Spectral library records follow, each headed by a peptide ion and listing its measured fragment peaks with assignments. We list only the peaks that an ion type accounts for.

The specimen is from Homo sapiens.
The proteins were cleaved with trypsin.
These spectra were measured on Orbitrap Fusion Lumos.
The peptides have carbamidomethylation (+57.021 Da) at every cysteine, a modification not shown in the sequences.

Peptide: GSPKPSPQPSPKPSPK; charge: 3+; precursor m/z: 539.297
• "145.061","90" b2
• "157.096","96" y3-18^2
• "185.091","124" int. SP
• "226.118","131" int. PQ
• "226.154","536" y2-18
• "244.165","95" y2
• "317.172","72" b7-18^2
• "381.199","66" b8-18^2
• "410.239","143" y4-18
• "419.245","188" y8^2
• "428.251","237" y4
• "531.800","87" y10^2
• "533.294","307" precursor-18^3
• "536.279","153" b6-18
• "554.295","226" b6
• "614.838","66" y12-18^2
• "623.844","402" y12^2
• "635.353","171" int. PKPSPQ
• "653.400","418" y6
• "736.416","143" y14^2
• "740.432","120" y7
• "779.400","203" b8
• "819.471","116" y8-18
• "837.482","1000" y8
• "1246.692","57" y12
P(correct): 0.99

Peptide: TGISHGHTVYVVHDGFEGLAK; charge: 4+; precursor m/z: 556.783
• "159.076","253" b2
• "195.087","148" int. HG
• "200.139","101" y2-18
• "201.123","91" y2-17
• "218.150","343" y2
• "225.098","223" int. SH
• "235.143","117" int. VY-28
• "242.150","911" int. GLA
• "253.093","107" int. HD
• "263.139","512" int. VY
• "345.669","158" b7^2
• "387.189","120" b8-18^2
• "388.256","220" y4
• "395.204","125" int. GISH
• "396.195","144" b8^2
• "445.728","92" b9^2
• "487.241","636" y9^2
• "527.262","229" b10^2
• "536.775","170" y10^2
• "552.283","167" precursor-18^4
• "552.534","177" precursor-18^4 isotope
• "576.794","96" b11^2
• "622.646","195" y17^3
• "651.658","465" y18^3
• "667.841","368" y12^2
• "689.354","250" y19^3
• "708.361","312" y20^3
• "708.694","494" y20^3 isotope
• "717.375","107" y13^2
• "717.874","107" y13^2 isotope
• "721.387","482" y7
• "836.416","1000" y8
• "864.937","178" y16^2
• "947.442","162" b18^2
• "973.471","623" y9
• "1072.540","252" y10
• "1171.609","106" y11
P(correct): 0.99

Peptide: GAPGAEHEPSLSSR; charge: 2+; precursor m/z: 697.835
• "175.119","142" y1
• "226.119","78" b3
• "625.295","74" y12-17^2
• "633.807","1000" y12^2
• "646.350","351" y6
• "749.327","83" b8
• "775.391","203" y7
• "912.450","269" y8
• "1041.488","152" y9
• "1169.548","81" y11
P(correct): 0.99